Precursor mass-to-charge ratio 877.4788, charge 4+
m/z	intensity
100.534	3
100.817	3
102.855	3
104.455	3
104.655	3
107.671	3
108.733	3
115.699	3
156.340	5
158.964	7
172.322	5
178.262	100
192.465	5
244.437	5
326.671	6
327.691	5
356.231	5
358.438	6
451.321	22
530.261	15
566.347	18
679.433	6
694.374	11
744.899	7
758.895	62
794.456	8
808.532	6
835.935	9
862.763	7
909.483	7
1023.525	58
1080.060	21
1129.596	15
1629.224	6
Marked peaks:
y1	451.32
y2	566.35
y3	679.43
y4	794.46
y5	909.48
y6	1023.53
b7²⁺	694.37
b8²⁺	758.90
b10²⁺	835.94
b14²⁺	1080.06
b15²⁺	1129.60
internal-PGLFD	530.26
Peptide: [TMTpro]-TDMESSK[TMTpro]EPGLFDLVIINDDLDK[TMTpro] (high)
Calculated mass: 3505.8684 Da; Backbone bonds with an ion: 11 of 22; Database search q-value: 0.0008; Source protein: Guanylate kinase (Guk1, Q64520); Location: 154-176

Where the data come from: In terms of species, the sample is from Mus musculus. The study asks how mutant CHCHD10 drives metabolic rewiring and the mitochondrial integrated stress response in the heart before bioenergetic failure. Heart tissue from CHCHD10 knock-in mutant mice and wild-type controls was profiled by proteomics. Sample conditions: material: heart. The peptides come from proteins digested with trypsin. Measured on Orbitrap Fusion Lumos (HCD).